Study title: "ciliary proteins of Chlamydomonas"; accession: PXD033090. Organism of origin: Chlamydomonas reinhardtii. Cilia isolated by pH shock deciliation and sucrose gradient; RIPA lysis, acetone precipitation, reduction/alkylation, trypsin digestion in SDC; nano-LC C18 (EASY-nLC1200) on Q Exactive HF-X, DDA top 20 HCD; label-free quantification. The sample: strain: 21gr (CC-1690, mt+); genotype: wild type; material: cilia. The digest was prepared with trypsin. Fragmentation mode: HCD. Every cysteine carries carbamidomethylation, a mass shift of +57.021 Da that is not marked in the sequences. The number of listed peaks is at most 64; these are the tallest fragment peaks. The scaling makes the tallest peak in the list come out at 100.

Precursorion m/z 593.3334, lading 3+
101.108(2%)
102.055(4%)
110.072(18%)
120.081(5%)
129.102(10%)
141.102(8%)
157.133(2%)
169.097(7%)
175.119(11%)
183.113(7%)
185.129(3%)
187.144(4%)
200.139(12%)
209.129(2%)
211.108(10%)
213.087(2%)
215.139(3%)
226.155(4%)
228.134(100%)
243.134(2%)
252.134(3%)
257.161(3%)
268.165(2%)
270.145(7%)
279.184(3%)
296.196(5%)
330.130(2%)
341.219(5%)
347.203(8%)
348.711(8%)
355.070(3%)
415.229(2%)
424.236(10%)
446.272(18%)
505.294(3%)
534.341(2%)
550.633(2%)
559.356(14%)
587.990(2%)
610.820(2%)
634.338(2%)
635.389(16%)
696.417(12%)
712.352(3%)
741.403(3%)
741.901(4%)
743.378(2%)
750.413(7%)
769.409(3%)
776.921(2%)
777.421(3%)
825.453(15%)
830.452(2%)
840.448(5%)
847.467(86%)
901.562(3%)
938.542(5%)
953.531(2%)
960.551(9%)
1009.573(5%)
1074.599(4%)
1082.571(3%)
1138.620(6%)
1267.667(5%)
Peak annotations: 175.119 (y1); 347.203 (y3); 446.272 (y4); 559.356 (y5); 696.417 (y6); 348.711 (y6^2); 825.453 (y7); 938.542 (y8); 1009.573 (y9); 505.294 (y9^2); 1138.620 (y10); 1267.667 (y11); 634.338 (y11^2); 741.403 (y13^2); 776.921 (y14^2); 550.633 (y15^3); 226.155 (b2); 769.409 (b7); 840.448 (b8); 953.531 (b9); 1082.571 (b10); 209.129 (b2-NH3); 279.184 (b3-H2O); 101.108 (a1); 252.134 (internal PAT-H2O); 270.145 (internal PAT); 330.130 (internal EEA); 102.055 (E immonium); 110.072 (H immonium); 741.901 (y13^2 M+1); 777.421 (y14^2 M+1)
Proposed peptide: KPATLEEAIEHLVATR [high]
Explained intensity: 35%
Bond coverage: 13 of 15
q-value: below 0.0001
Species: Chlamydomonas reinhardtii